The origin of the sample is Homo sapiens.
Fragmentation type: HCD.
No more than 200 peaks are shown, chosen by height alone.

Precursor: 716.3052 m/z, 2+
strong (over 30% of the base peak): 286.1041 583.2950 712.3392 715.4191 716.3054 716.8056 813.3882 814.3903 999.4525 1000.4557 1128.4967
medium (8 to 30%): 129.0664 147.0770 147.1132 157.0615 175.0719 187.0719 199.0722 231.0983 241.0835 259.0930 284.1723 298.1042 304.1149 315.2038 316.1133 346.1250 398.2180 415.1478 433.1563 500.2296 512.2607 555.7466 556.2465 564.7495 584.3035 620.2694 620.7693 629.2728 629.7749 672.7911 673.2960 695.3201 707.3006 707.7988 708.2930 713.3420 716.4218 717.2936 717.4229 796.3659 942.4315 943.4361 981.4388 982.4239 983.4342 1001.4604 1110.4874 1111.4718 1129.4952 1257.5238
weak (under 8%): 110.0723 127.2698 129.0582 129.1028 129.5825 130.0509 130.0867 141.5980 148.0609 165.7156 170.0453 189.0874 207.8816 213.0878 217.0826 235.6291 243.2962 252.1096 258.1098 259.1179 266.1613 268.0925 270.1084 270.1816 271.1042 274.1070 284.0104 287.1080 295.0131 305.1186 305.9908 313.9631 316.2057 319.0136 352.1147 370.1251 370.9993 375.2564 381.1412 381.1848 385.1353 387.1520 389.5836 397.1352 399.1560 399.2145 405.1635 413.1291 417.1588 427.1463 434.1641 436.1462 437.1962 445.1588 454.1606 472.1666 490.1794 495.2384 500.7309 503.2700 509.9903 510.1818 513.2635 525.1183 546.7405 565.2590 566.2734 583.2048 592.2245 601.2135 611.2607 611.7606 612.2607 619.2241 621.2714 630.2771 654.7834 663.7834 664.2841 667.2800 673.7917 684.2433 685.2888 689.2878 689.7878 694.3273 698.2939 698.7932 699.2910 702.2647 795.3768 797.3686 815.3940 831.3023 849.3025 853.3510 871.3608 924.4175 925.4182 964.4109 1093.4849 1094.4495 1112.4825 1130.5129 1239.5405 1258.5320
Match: SSEEGETEANNHK
Match probability: 0.99
Mods: none
Theoretical neutral mass: 1430.5910 Da
Error: +3.4 ppm
Share of listed intensity explained: 80%
Bonds covered: 12 of 12
From protein: SUMO-activating enzyme subunit 2 (UBA2, Q9UBT2)
Residues: 492-504
Taxon: Homo sapiens
Neutral mass: 1430.596 Da
Order taken from the database: none
Assignments:
m/z 999.45: y9
m/z 716.31: precursor^2
m/z 716.81: precursor^2 13C
m/z 813.39: y7
m/z 286.10: b3-18
m/z 1000.46: y9 13C
m/z 583.30: y5
m/z 1128.50: y10
m/z 712.34: y6
m/z 814.39: y7 13C
m/z 259.09: internal-EE
m/z 707.30: precursor-18^2
m/z 982.42: y9-17
m/z 942.43: y8
m/z 707.80: precursor-18^2 13C
m/z 175.07: b2
m/z 157.06: b2-18
m/z 304.11: b3
m/z 1129.50: y10 13C
m/z 433.16: b4
m/z 512.26: y4
m/z 629.27: y11^2
m/z 564.75: y10^2
m/z 284.17: y2
m/z 620.77: y11-18^2 13C
m/z 620.27: y11-18^2
m/z 981.44: y9-18
m/z 1111.47: y10-17
m/z 555.75: y10-18^2
m/z 1110.49: y10-18
m/z 147.08: a2
m/z 796.37: y7-17
m/z 713.34: y6 13C
m/z 500.23: y9^2
m/z 199.07: internal-SE-18
m/z 241.08: internal-EE-18
m/z 316.11: internal-EEG
m/z 298.10: internal-EEG-18
m/z 673.30: y12^2 13C
m/z 398.22: y3
m/z 415.15: b4-18
m/z 1001.46: y9 13C2
m/z 672.79: y12^2
m/z 584.30: y5 13C
m/z 629.77: y11^2 13C
m/z 943.44: y8 13C
m/z 187.07: internal-EG
m/z 231.10: internal-ET
m/z 147.11: y1
m/z 556.25: y10-18^2 13C
m/z 346.13: internal-SEE
m/z 983.43: y9-17 13C
m/z 266.16: y2-18
m/z 217.08: internal-SE
m/z 601.21: b6-18
m/z 566.27: y5-17
m/z 797.37: y7-17 13C
m/z 795.38: y7-18
m/z 472.17: b5-18
m/z 619.22: b6
m/z 500.73: y9^2 13C
m/z 490.18: b5
m/z 694.33: y6-18
m/z 189.09: internal-SE-28
m/z 405.16: a4
m/z 621.27: y11-18^2 13C2
m/z 287.11: b3-18 13C
m/z 129.10: y1-18
m/z 434.16: b4 13C
m/z 252.11: internal-NH
m/z 664.28: y12-18^2 13C
m/z 815.39: y7 13C2
m/z 924.42: y8-18
m/z 445.16: internal-EEGE
m/z 663.78: y12-18^2
m/z 130.09: y1-17
m/z 1112.48: y10-17 13C
m/z 513.26: y4 13C
m/z 305.12: b3 13C
m/z 381.18: y3-17
m/z 702.26: b7-18
m/z 213.09: internal-ET-18
m/z 673.79: y12^2 13C2
m/z 831.30: b8-18
m/z 630.28: y11^2 13C2
m/z 110.07: immonium H